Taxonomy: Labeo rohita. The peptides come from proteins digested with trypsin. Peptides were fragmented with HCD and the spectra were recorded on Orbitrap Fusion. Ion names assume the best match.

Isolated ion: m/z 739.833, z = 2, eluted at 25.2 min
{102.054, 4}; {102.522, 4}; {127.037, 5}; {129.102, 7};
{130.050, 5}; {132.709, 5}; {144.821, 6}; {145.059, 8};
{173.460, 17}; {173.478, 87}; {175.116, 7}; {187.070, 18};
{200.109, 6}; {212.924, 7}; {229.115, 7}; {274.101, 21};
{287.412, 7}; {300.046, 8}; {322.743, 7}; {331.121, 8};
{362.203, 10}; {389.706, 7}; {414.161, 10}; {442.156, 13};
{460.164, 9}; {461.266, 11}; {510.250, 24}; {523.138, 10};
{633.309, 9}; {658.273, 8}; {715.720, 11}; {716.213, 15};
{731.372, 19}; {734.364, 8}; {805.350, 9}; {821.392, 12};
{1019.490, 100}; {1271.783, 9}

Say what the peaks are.
m/z 362.203: y3 +SQK
m/z 461.266: y4 +V
m/z 633.309: y6 +GD
m/z 734.364: y7 +T
m/z 821.392: y8 +S
m/z 1019.490: y10 +PT
m/z 510.250: y10^2
m/z 145.059: b2 +SG
m/z 274.101: b3 +E
m/z 331.121: b4 +G
m/z 460.164: b5 +E
m/z 129.102: y1-18
m/z 442.156: b5-18
m/z 187.070: GE internal
m/z 102.054: imm E

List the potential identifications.
1. SGEGEPTSTGDVSQK - 0.99